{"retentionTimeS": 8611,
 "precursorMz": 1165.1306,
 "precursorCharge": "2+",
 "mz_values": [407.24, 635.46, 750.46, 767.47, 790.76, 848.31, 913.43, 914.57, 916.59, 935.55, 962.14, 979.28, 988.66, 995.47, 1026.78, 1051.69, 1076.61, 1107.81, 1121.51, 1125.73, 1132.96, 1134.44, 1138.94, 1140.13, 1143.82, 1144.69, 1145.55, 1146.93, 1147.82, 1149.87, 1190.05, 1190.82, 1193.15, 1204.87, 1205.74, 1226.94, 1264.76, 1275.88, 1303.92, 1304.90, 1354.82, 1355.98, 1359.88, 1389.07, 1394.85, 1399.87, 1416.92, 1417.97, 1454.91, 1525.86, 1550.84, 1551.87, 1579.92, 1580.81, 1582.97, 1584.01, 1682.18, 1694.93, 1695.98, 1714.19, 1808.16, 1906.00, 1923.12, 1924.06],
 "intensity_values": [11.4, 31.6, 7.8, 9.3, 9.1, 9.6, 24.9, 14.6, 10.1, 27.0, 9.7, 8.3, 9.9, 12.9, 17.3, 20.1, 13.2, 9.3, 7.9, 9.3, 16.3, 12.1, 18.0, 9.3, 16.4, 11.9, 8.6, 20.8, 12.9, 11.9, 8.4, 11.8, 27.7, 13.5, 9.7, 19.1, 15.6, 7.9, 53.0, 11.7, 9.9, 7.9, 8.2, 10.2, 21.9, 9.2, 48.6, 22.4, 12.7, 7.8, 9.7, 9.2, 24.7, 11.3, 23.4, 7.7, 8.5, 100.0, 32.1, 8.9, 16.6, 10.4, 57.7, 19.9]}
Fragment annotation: 407.24 is y3, 635.46 is y5, 750.46 is y6, 913.43 is y7, 1026.78 is y8, 1125.73 is y9, 1394.85 is y12, 1550.84 is y13, 1714.19 is y14, 995.47 is y17++, 1051.69 is y18++, 935.55 is b8, 1204.87 is b11, 1303.92 is b12, 1416.92 is b13, 1579.92 is b14, 790.76 is b14++, 1694.93 is b15, 1808.16 is b16, 1923.12 is b17, 962.14 is b17++, 1107.81 is y9-H2O, 1399.87 is b13-NH3, 1906.00 is b17-NH3, 1275.88 is a12, 914.57 is y7 M+1, 1205.74 is b11 M+1, 1304.90 is b12 M+1, 1417.97 is b13 M+1, 1551.87 is y13 M+1, 1580.81 is b14 M+1, 1695.98 is b15 M+1, 1924.06 is b17 M+1
Match: NLIGAFYRPTAVIYDLDFLK
Match probability: 99%
Alternatives: none
Formula: C112H169N25O29; Error: -2.2 ppm; Backbone bonds with an ion: 12 of 19; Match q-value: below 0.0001; Protein: 3-dehydroquinate synthase (aroB, A6QH16); Residues: 146-165; Measured neutral mass: 2328.247 Da; Order taken from the database: N1-L2, G4-F6, P9-A11, F18-K20

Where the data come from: Species sampled: Staphylococcus aureus subsp. aureus str. Newman. The sample: strain: Newman; material: cells; medium: chemically defined medium without methionine; treatment: methionine addition after methionine deprivation; dose: 10 mM methionine; time: 240 min after methionine addition; method: Orbitrap Elite, label-free. Digestion enzyme: trypsin. The fragments were produced by CID. Fragment masses are of low resolution, good to about 0.5 m/z.